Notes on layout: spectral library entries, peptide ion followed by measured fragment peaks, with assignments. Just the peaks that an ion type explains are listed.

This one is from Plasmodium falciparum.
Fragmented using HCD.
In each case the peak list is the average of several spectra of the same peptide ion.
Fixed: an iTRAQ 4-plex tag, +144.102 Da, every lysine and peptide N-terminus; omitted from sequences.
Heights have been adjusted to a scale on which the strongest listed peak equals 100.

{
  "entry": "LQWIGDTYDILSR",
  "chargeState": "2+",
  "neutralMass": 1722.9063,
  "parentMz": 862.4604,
  "ions": [[488.319,100,"y4"],[145.108,64,"cleaved tag"],[386.252,64,"b2"],[1039.505,61,"y9"],[867.457,57,"y7"],[572.331,49,"b3"],[544.336,39,"a3"],[258.193,33,"b1"],[175.119,33,"y1"],[1152.590,32,"y10"],[1338.668,25,"y11"],[230.198,20,"a1"],[136.076,20,"immonium Y"],[685.416,17,"b4"],[245.124,13,"y2-17"],[375.235,13,"y3"],[1466.727,12,"y12"],[262.151,12,"y2"],[1449.705,11,"y12-17"],[380.145,11,"DTY internal"],[857.465,9,"b6"],[603.347,9,"y5"],[853.951,8,"precursor-17^2+"],[982.484,8,"y8"],[158.092,8,"y1-17"],[358.257,7,"a2"],[358.208,7,"y3-17"],[766.410,7,"y6"],[159.091,7,"immonium W"],[201.124,6,"LS internal"],[287.151,6,"QW-28 internal"],[586.322,6,"y5-17"],[657.422,6,"a4"],[274.104,5,"GDT internal"],[1236.594,5,"b9"],[853.457,5,"precursor-18^2+"],[428.230,5,"QWI internal"],[286.140,5,"IGD internal"],[315.146,5,"QW internal"],[1448.720,4,"y12-18"],[229.118,4,"DI internal"]]
}
Chance of being right: 99%

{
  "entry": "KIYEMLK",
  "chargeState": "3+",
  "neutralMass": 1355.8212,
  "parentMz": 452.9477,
  "ions": [[291.215,100,"y1"],[404.299,81,"y2"],[411.752,61,"b4^2+"],[535.340,61,"y3"],[664.383,35,"y4"],[145.108,27,"cleaved tag"],[347.230,20,"b3^2+"],[136.076,19,"immonium Y"],[646.372,19,"y4-18"],[477.272,17,"b5^2+"],[827.446,15,"y5"],[209.156,15,"b1^2+"],[446.944,14,"precursor-18^3+"],[822.497,13,"b4"],[417.306,11,"b1"],[265.698,11,"b2^2+"],[530.390,10,"b2"],[693.454,6,"b3"],[386.288,6,"y2-18"],[502.395,5,"a2"],[274.188,5,"y1-17"],[940.531,5,"y6"],[273.204,3,"y1-18"],[953.539,3,"b5"],[665.460,3,"a3"],[794.501,3,"a4"],[293.113,3,"YE internal"]]
}
Chance of being right: 99%

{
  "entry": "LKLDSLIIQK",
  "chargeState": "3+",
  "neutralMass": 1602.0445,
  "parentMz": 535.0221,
  "ions": [[379.754,100,"b4^2+"],[532.358,90,"y3"],[402.246,71,"y2-17"],[291.215,54,"y1"],[423.270,37,"b5^2+"],[479.812,30,"b6^2+"],[645.442,30,"y4"],[401.263,28,"y2-18"],[470.807,24,"b6-18^2+"],[414.264,22,"b5-18^2+"],[419.274,20,"y2"],[145.109,13,"cleaved tag"],[958.618,12,"b6"],[827.524,12,"b5-18"],[940.608,10,"b6-18"],[758.503,10,"b4"],[501.315,6,"KLD internal"],[322.241,6,"b3^2+"],[530.391,5,"b2"],[529.349,5,"precursor-17^3+"],[673.439,5,"y9^2+"],[930.622,5,"a6"],[265.699,4,"b2^2+"],[1071.704,3,"b7"],[592.898,3,"b8^2+"],[529.018,3,"precursor-18^3+"],[230.198,2,"a1"],[258.193,2,"b1"],[274.189,2,"y1-17"]]
}
Chance of being right: 99%

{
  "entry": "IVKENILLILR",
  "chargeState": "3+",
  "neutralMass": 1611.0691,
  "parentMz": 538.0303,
  "ions": [[436.777,100,"b5^2+"],[627.456,63,"y5"],[175.119,62,"y1"],[493.319,59,"b6^2+"],[677.950,59,"y10^2+"],[514.372,51,"y4"],[549.861,46,"b7^2+"],[532.357,32,"precursor-17^3+"],[628.413,27,"y9^2+"],[145.108,26,"cleaved tag"],[379.755,23,"b4^2+"],[606.403,23,"b8^2+"],[401.288,20,"y3"],[740.541,19,"y6"],[854.583,19,"y7"],[258.194,19,"b1"],[983.627,16,"y8"],[271.177,15,"y2-17"],[872.547,14,"b5"],[315.234,13,"b3^2+"],[227.176,12,"IL internal"],[230.198,11,"a1"],[288.204,11,"y2"],[199.181,9,"IL-28 internal"],[158.093,9,"y1-17"],[532.026,8,"precursor-18^3+"],[1324.876,6,"b9"]]
}
Chance of being right: 99%

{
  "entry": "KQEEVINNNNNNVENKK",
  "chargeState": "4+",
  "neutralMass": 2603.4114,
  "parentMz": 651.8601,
  "ions": [[291.216,100,"y1"],[402.230,86,"b4^2+"],[451.764,64,"b5^2+"],[803.455,22,"b4"],[145.108,21,"cleaved tag"],[510.311,17,"y6^2+"],[902.524,16,"b5"],[337.708,14,"b3^2+"],[508.307,14,"b6^2+"],[565.329,13,"b7^2+"],[567.333,12,"y7^2+"],[102.055,12,"immonium E"],[624.849,11,"y8^2+ iso1"],[624.353,10,"y8^2+"],[806.502,10,"y4"]]
}
Chance of being right: 99%